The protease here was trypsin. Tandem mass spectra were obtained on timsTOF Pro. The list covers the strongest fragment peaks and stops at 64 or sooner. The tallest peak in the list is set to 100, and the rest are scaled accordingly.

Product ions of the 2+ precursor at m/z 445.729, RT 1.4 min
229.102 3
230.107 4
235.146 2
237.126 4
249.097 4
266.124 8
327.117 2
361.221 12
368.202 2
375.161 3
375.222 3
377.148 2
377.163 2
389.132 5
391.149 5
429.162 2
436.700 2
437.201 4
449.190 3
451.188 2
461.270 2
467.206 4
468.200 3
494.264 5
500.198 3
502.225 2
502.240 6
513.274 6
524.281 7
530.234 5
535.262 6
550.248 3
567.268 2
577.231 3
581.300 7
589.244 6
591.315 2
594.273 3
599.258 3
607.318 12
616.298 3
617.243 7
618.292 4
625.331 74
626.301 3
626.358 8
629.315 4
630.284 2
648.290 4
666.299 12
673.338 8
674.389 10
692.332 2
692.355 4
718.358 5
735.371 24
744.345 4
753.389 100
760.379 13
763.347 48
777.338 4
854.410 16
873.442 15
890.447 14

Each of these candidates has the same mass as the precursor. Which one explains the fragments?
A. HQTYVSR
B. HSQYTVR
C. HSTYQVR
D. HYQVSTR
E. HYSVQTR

HQTYVSR, listed as A. Number of matched b and y ions: 7 for A, 1 for B, 1 for C, 1 for D and 1 for E.

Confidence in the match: 0.98
Peak labels: 249.097 is b2-NH3 | 266.124 is b2 | 361.221 is y3 | 502.240 is a4 | 524.281 is y4 | 530.234 is b4 | 607.318 is y5-H2O | 625.331 is y5 | 629.315 is b5 | 735.371 is y6-H2O | 753.389 is y6 | 890.447 is prec